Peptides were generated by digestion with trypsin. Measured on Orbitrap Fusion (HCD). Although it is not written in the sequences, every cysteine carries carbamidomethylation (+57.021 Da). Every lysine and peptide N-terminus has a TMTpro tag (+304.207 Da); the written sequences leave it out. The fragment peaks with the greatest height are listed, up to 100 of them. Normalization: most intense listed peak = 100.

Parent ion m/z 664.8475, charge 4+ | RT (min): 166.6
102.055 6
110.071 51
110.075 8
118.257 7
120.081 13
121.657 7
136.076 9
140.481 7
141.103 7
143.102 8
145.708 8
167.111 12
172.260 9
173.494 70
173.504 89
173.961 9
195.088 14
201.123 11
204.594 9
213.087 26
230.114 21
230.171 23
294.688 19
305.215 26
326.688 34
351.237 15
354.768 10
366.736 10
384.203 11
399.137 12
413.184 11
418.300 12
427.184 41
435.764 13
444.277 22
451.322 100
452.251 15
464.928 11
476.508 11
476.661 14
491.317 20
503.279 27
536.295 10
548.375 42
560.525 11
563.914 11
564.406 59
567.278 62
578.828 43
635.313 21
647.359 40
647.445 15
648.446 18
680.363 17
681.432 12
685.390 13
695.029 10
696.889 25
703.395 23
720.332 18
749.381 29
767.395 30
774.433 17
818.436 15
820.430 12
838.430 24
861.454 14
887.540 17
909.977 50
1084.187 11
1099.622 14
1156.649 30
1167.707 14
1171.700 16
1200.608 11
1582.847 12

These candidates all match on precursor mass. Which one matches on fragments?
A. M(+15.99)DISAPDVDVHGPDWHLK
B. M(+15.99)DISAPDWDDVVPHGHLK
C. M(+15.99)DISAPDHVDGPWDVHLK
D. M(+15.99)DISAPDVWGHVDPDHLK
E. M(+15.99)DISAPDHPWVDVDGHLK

The answer is M(+15.99)DISAPDVDVHGPDWHLK, option A.

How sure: firm, 99%
Labelled peaks: 110.07 = immonium H, 195.09 = int HG, 201.12 = int IS, 213.09 = int PD, 305.22 = whole tag, 351.24 = y3++, 427.18 = int PDVD, 435.76 = y4-NH3++, 444.28 = y4++, 451.32 = y1, 452.25 = b1, 464.93 = y9+++, 503.28 = y10+++, 536.30 = y11+++, 564.41 = y2, 567.28 = b2, 578.83 = y7++, 647.36 = y8++, 680.36 = b3, 696.89 = y9++, 703.40 = b4-CH4SO, 749.38 = b4-H2O, 767.40 = b4, 774.43 = b5-CH4SO, 820.43 = b5-H2O, 838.43 = b5, 861.45 = y12++, 887.54 = y4, 909.98 = y13++, 1099.62 = y6, 1156.65 = y7, 1200.61 = b9-CH4SO